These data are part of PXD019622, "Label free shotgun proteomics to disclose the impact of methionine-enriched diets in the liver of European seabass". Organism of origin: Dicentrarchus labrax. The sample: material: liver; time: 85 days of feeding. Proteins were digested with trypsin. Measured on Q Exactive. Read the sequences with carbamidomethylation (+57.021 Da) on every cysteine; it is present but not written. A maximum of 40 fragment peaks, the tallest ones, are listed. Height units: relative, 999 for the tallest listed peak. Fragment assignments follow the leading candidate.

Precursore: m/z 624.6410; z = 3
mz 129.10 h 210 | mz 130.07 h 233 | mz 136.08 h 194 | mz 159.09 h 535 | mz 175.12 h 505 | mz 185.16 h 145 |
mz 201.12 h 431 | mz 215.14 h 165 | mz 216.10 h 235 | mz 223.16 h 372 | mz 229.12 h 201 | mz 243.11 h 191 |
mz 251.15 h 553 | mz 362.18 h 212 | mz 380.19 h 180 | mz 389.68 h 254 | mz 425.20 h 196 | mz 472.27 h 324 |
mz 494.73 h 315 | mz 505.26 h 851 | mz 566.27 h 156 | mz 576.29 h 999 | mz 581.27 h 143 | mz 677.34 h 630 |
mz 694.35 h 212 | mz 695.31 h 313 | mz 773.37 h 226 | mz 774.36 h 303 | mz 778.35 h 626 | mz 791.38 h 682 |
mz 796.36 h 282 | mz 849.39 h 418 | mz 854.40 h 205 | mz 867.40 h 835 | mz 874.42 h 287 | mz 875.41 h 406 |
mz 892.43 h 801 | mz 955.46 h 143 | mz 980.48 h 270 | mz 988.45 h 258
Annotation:
* 175.12 = y1 +R
* 505.26 = y4 +GCL
* 576.29 = y5 +A
* 677.34 = y6 +T
* 791.38 = y7 +N
* 892.43 = y8 +T
* 251.15 = b2 +HL
* 380.19 = b3 +E
* 566.27 = b4 +W
* 695.31 = b5 +E
* 796.36 = b6 +T
* 867.40 = b7 +A
* 980.48 = b8 +I
* 773.37 = y7-H2O
* 774.36 = y7-NH3
* 874.42 = y8-H2O
* 875.41 = y8-NH3
* 362.18 = b3-H2O
* 778.35 = b6-H2O
* 389.68 = b6-H2O++
* 425.20 = b7-H2O++
* 223.16 = a2
* 215.14 = IT internal
* 216.10 = TN internal
* 159.09 = imm W
Peptide call: HLEWETAITNTAGCLR
ID confidence: 0.65
Also possible: HLEWETALTNTAGCLR 0.35
The sequence fits with Ile and with Leu.